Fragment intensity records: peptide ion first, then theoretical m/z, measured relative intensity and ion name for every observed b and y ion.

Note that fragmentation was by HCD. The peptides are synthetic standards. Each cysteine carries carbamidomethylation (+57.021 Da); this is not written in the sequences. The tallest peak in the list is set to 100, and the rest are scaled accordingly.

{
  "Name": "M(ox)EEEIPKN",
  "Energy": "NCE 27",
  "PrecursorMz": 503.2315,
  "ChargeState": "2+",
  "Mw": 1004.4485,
  "mass_to_charge": [858.420, 745.307, 729.378, 648.255, 600.335, 535.170, 471.293, 406.128, 358.208, 277.085, 261.156, 133.061],
  "I": [9, 3, 25, 26, 11, 37, 7, 15, 100, 21, 9, 11],
  "ann": ["y7", "b6", "y6", "b5", "y5", "b4", "y4", "b3", "y3", "b2", "y2", "y1"]
}

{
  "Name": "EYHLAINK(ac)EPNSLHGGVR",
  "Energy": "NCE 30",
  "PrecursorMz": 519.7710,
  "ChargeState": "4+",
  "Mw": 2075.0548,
  "mass_to_charge": [1011.526, 936.501, 841.420, 839.448, 727.377, 725.405, 675.350, 638.373, 618.328, 614.293, 543.256, 533.275, 525.289, 506.267, 468.754, 451.226, 450.569, 430.172, 420.228, 412.555, 388.230, 363.206, 331.209, 319.690, 312.839, 263.148, 175.119],
  "I": [3, 7, 6, 6, 11, 10, 3, 4, 4, 19, 7, 5, 19, 9, 100, 1, 2, 7, 9, 3, 14, 3, 2, 1, 10, 3, 3],
  "ann": ["b8", "y9", "b7", "y8", "b6", "y7", "y12^2+", "y6", "y11^2+", "b5", "b4", "y10^2+", "y5", "b8^2+", "y9^2+", "b11^3+", "y12^3+", "b3", "y8^2+", "y11^3+", "y4", "y7^2+", "y3", "y6^2+", "y9^3+", "y5^2+", "y1"]
}

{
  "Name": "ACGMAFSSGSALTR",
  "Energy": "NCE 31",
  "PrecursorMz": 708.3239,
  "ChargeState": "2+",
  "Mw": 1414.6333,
  "mass_to_charge": [1184.573, 1127.551, 996.511, 925.474, 778.405, 691.373, 672.805, 638.242, 604.341, 547.320, 491.174, 460.288, 420.137, 389.251, 289.096, 276.167, 232.075, 175.119],
  "I": [61, 15, 90, 100, 92, 33, 3, 3, 20, 4, 7, 4, 16, 5, 55, 5, 20, 7],
  "ann": ["y12", "y11", "y10", "y9", "y8", "y7", "y13^2+", "b6", "y6", "y5", "b5", "y4", "b4", "y3", "b3", "y2", "b2", "y1"]
}

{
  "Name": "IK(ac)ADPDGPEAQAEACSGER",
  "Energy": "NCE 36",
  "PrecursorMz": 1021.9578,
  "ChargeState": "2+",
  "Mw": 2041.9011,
  "mass_to_charge": [1573.655, 1476.602, 1361.575, 1304.554, 1207.501, 1078.458, 1007.421, 880.363, 879.362, 808.325, 787.331, 679.283, 608.246, 470.261, 448.215, 361.183, 355.234, 284.197, 175.119],
  "I": [60, 10, 100, 36, 12, 41, 28, 4, 55, 18, 6, 41, 15, 14, 14, 5, 20, 84, 14],
  "ann": ["y15", "y14", "y13", "y12", "y11", "y10", "y9", "y17^2+", "y8", "y7", "y15^2+", "y6", "y5", "b4", "y4", "y3", "b3", "b2", "y1"]
}

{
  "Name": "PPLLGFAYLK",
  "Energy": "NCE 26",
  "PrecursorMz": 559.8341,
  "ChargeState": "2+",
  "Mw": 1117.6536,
  "mass_to_charge": [1021.608, 972.555, 924.555, 859.471, 811.471, 698.387, 696.408, 641.366, 625.371, 511.308, 494.297, 462.781, 423.260, 421.281, 308.197, 260.197, 195.113, 147.113],
  "I": [46, 27, 21, 37, 29, 25, 18, 3, 3, 100, 3, 2, 4, 15, 10, 14, 5, 28],
  "ann": ["y9", "b9", "y8", "b8", "y7", "y6", "b7", "y5", "b6", "y9^2+", "y4", "y8^2+", "y3", "b4", "b3", "y2", "b2", "y1"]
}

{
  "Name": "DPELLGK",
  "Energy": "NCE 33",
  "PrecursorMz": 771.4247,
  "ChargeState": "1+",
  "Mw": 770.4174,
  "mass_to_charge": [656.398, 625.319, 568.298, 559.345, 455.214, 430.302, 342.130, 317.218, 213.087, 204.134, 147.113],
  "I": [66, 9, 23, 7, 61, 24, 100, 36, 14, 21, 8],
  "ann": ["y6", "b6", "b5", "y5", "b4", "y4", "b3", "y3", "b2", "y2", "y1"]
}

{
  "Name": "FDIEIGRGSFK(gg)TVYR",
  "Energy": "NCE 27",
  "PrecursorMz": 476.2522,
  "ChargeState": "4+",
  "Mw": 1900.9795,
  "mass_to_charge": [1122.558, 975.489, 780.436, 763.907, 699.386, 642.844, 618.313, 614.333, 585.644, 547.302, 538.298, 536.283, 522.275, 505.229, 489.253, 466.593, 464.256, 455.570, 437.251, 416.222, 390.722, 376.187, 338.182, 269.653, 263.103, 175.119],
  "I": [1, 5, 3, 100, 85, 44, 2, 9, 5, 12, 82, 1, 10, 7, 1, 3, 4, 3, 35, 1, 7, 7, 37, 2, 47, 8],
  "ann": ["b10", "b9", "y5", "y12^2+", "y11^2+", "y10^2+", "b5", "y9^2+", "y14^3+", "y13^3+", "y4", "y8^2+", "b13^3+", "b4", "b12^3+", "y11^3+", "y6^2+", "b11^3+", "y3", "b7^2+", "y5^2+", "b3", "y2", "y4^2+", "b2", "y1"]
}

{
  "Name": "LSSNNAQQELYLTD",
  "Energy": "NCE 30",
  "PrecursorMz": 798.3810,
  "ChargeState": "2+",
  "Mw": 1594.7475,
  "mass_to_charge": [1248.585, 1085.522, 972.438, 843.396, 715.337, 587.278, 516.241, 511.240, 348.177, 235.092, 134.045],
  "I": [12, 29, 33, 5, 7, 7, 7, 4, 16, 100, 7],
  "ann": ["b11", "b10", "b9", "b8", "b7", "b6", "b5", "y4", "y3", "y2", "y1"]
}

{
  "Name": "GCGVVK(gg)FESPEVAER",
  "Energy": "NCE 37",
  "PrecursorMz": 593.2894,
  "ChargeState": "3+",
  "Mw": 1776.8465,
  "mass_to_charge": [1305.643, 1063.505, 916.437, 787.394, 715.356, 700.362, 653.325, 603.310, 588.279, 474.267, 473.218, 394.201, 375.199, 374.149, 350.685, 304.162, 275.081, 218.059, 175.119],
  "I": [8, 80, 57, 75, 5, 100, 5, 41, 3, 60, 2, 4, 27, 8, 31, 6, 31, 35, 38],
  "ann": ["y10", "y9", "y8", "y7", "b6", "y6", "y10^2+", "y5", "b10^2+", "y4", "b5", "y7^2+", "y3", "b4", "y6^2+", "y2", "b3", "b2", "y1"]
}